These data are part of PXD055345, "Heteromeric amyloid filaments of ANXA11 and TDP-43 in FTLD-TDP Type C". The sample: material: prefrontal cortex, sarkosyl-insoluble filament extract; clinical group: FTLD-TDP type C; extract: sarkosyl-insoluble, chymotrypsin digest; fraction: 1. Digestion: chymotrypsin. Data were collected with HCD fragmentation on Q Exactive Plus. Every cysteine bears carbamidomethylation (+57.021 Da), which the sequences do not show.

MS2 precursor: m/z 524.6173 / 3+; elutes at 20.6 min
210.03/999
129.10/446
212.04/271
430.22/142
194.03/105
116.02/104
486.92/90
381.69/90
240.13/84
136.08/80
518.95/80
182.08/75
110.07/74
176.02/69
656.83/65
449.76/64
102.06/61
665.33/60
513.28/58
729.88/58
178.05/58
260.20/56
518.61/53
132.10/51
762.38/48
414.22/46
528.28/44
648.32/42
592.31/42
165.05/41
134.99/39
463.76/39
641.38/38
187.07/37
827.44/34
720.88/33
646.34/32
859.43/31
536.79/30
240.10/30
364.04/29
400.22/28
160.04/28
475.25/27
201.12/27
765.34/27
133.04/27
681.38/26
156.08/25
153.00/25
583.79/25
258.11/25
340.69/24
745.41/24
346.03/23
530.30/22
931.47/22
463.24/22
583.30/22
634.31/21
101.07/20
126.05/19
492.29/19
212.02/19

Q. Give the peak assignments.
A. y1 +L = 132.10; y2 +K = 260.20; y5 +EQE = 646.34; y6 +V = 745.41; y8 +GE = 931.47; y12 2+ = 729.88; y12 3+ = 486.92; b4 = 513.28; b5 +K = 641.38; b7 +GE = 827.44; b7 2+ = 414.22; b8 2+ +V = 463.76; b9 2+ +E = 528.28; b10 2+ +Q = 592.31; b11 2+ +E = 656.83; b12 2+ +K = 720.88; b6-H2O 2+ = 340.69; b10-H2O 2+ = 583.30; b10-NH3 2+ = 583.79; b11-NH3 2+ = 648.32; p-H2O 3+ = 518.61; p-NH3 3+ = 518.95; immonium Q = 101.07; immonium E = 102.06

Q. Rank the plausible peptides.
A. IRNEKGEVEQEKL
Probability correct: 99%